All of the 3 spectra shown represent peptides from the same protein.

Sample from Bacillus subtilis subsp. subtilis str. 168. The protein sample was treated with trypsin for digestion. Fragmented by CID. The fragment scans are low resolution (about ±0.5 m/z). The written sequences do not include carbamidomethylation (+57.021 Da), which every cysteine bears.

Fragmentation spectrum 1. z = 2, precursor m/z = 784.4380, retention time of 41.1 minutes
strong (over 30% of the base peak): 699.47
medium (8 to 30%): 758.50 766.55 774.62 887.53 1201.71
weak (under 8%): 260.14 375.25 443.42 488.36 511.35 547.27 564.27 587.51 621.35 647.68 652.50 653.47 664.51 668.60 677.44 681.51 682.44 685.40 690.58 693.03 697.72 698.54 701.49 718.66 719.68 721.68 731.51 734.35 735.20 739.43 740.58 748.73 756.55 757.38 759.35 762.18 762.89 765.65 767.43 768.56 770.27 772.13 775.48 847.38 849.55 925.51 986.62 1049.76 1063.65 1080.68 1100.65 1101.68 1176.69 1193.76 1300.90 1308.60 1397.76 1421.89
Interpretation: GLPVTNVEGNVIDLK
Chance of being right: 0.99
Assignments:
375.25  y_3+
488.36  y_4+
587.51  y_5+
653.47  a_7+
664.51  b_7-NH3+
681.51  b_7+
682.44  b_7+ isotope
699.47  y_13++
701.49  y_6+
740.58  y_7-H2O+
758.50  y_7+
759.35  y_7+ isotope
849.55  b_9-H2O+
887.53  y_8+
986.62  y_9+
1080.68  b_11+
1100.65  y_10+
1101.68  y_10+ isotope
1176.69  b_12-NH3+
1193.76  b_12+
1201.71  y_11+
1308.60  b_13+
1397.76  y_13+
1421.89  b_14+

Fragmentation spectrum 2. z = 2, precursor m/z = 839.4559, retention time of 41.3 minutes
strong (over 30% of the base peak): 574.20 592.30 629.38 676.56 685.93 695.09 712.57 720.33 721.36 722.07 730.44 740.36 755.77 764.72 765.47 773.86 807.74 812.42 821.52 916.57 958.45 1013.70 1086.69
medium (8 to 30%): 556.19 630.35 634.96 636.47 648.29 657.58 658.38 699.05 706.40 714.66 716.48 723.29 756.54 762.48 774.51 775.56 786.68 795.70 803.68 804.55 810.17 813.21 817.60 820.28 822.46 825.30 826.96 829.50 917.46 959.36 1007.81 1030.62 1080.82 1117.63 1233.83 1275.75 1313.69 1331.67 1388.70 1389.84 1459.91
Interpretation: TLETFKPVNSGTLASL
Chance of being right: 0.99
Assignments:
592.30  b_5+
648.29  y_7+
695.09  b_13++
720.33  b_6+
730.44  b_14++
762.48  y_8+
817.60  b_7+
916.57  b_8+
917.46  b_8+ isotope
958.45  y_10+
959.36  y_10+ isotope
1030.62  b_9+
1086.69  y_11+
1117.63  b_10+
1233.83  y_12+
1275.75  b_12+
1388.70  b_13+
1389.84  b_13+ isotope
1459.91  b_14+

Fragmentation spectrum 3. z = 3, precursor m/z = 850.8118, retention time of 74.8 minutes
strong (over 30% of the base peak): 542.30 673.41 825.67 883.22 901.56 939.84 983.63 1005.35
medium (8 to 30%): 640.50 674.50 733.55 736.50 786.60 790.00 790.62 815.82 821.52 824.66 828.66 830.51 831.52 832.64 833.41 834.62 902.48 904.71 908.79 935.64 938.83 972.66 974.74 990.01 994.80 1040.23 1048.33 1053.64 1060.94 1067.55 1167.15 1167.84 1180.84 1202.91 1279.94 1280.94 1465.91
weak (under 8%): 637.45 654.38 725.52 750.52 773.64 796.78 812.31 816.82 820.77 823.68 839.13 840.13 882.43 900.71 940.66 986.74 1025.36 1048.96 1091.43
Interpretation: ILIGGGGLTGVELVGELADIMPNLAK
Chance of being right: 0.99
Assignments:
542.30  y_5+
640.50  b_14++
673.41  y_6+
674.50  y_6+ isotope
733.55  b_16++ or y_14-H2O++
786.60  y_7+
790.00  b_17++
821.52  b_10-H2O+
825.67  b_18++
883.22  b_19++
901.56  y_8+
902.48  y_8+ isotope
935.64  y_18++
938.83  b_11+
939.84  b_20++
972.66  y_9+
1005.35  b_21++
1053.64  b_22++
1067.55  b_12+ or y_10-H2O+
1167.15  b_24++
1180.84  b_13+
1202.91  b_25++
1279.94  b_14+
1280.94  b_14+ isotope
1465.91  b_16+

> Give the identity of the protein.
NADH dehydrogenase-like protein YjlD (yjlD, P80861).

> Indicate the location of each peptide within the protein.
ILIGGGGLTGVELVGELADIMPNLAK (157-182), GLPVTNVEGNVIDLK (228-242), TLETFKPVNSGTLASL (333-348).

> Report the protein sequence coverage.
The protein has 392 residues and they cover 57 of them (15%).